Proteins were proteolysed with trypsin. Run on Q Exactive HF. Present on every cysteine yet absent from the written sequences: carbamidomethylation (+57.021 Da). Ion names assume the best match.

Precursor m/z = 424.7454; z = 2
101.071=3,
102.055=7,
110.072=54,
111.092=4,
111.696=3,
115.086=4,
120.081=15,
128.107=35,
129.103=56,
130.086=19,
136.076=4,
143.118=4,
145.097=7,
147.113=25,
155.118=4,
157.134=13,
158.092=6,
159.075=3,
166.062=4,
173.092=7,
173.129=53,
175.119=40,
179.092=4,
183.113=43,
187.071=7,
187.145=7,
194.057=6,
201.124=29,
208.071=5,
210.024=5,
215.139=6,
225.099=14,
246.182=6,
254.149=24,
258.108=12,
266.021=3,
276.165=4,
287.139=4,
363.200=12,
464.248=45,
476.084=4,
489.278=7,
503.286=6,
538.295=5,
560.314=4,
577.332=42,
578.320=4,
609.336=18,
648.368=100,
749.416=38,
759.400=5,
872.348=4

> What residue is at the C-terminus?
Arginine, written R.

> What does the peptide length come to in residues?
Residues: 8.

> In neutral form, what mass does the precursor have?
In daltons, 847.476, from (m/z − 1.00728) × 2.

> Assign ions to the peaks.
145.10 int. TA-CO | 158.09 y1-NH3 | 173.09 int. TA | 173.13 a2 | 175.12 y1 | 183.11 b2-H2O | 187.15 int. LT-CO | 201.12 b2 | 215.14 int. LT | 254.15 b3-H2O | 276.17 y2 | 363.20 y3 | 464.25 y4 | 577.33 y5 | 648.37 y6 | 749.42 y7

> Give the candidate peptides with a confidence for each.
* VTALTSTR (high, 99%)

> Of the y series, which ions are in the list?
y1, y2, y3, y4, y5, y6 and y7.

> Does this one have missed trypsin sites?
No, none.